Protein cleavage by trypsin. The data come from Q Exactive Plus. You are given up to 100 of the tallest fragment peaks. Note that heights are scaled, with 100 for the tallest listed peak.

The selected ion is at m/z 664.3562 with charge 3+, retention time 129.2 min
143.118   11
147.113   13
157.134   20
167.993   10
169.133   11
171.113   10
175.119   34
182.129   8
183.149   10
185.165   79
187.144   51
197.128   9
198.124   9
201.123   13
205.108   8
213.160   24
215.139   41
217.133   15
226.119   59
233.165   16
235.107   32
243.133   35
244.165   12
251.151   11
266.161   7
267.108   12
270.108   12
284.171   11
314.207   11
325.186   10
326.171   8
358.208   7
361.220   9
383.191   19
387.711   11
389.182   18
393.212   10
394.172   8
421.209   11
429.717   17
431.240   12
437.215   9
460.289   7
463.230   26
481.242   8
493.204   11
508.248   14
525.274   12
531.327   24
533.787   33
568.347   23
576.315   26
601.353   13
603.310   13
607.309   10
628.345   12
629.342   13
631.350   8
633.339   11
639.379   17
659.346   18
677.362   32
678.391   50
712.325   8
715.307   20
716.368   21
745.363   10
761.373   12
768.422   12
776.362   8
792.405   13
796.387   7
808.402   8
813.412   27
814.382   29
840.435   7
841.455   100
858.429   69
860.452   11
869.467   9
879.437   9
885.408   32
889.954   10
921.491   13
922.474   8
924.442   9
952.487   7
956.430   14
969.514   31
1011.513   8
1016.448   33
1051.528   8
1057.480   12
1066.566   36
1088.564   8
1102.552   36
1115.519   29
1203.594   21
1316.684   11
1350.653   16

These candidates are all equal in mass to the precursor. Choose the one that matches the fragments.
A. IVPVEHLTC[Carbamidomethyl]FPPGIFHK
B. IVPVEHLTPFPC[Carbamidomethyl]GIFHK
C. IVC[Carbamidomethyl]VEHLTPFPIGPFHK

B - IVPVEHLTPFPC[Carbamidomethyl]GIFHK.

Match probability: 99%
Peak identities: 185.165 -> a2; 858.429 -> y7; 1102.552 -> y9; 213.160 -> b2; 1203.594 -> y10; 429.717 -> y7 2+; 601.353 -> y5; 147.113 -> y1; 431.240 -> y3; 761.373 -> y6; 1316.684 -> y11; 284.171 -> y2; 421.209 -> y7-NH3 2+; 889.954 -> y15 2+; 266.161 -> y2-H2O